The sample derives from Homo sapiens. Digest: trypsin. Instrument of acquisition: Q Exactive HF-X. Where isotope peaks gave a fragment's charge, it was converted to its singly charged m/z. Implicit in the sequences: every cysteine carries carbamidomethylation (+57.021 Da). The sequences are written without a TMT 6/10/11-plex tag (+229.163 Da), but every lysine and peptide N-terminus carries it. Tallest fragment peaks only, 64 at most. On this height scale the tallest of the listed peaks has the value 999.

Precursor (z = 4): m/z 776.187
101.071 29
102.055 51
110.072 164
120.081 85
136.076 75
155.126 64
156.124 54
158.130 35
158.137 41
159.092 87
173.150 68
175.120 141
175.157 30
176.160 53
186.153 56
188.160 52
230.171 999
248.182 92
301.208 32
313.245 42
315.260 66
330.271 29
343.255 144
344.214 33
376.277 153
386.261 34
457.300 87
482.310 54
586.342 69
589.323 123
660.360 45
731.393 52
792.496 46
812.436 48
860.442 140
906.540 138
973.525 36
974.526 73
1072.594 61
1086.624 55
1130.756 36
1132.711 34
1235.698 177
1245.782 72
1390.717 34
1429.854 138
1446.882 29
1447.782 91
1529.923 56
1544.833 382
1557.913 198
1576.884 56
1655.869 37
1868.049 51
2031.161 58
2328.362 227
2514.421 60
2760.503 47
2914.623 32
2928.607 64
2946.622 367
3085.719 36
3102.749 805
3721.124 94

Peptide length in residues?
Number of residues: 21.

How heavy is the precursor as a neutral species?
3100.719 Da, where the mass equals 4 times (m/z − 1.00728).

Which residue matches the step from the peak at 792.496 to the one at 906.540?
The difference is 114.044, which corresponds to asparagine (N), residue mass 114.043.

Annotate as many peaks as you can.
376.277 [y1+ +K] | 792.496 [y4+ +PYR] | 906.540 [y5+ +N] | 1235.698 [y8+ +VTE] | 1447.782 [y10+ +PD] | 1544.833 [y11+ +P] | 343.255 [b1+ +L] | 589.323 [b3+ +MD] | 660.360 [b4+ +A] | 731.393 [b5+ +A] | 860.442 [b6+ +E] | 973.525 [b7+ +L] | 1072.594 [b8+ +V] | 1429.854 [b9+ +K] | 1557.913 [b10+ +Q] | 1655.869 [y12-NH3+] | 315.260 [a1+] | 1529.923 [a10+] | 101.071 [imm. Q] | 102.055 [imm. E] | 136.076 [imm. Y] | 230.171 [whole tag]

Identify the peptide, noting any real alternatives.
- LMDAAELVKQPPDVTENPYRK (near certain, 99%)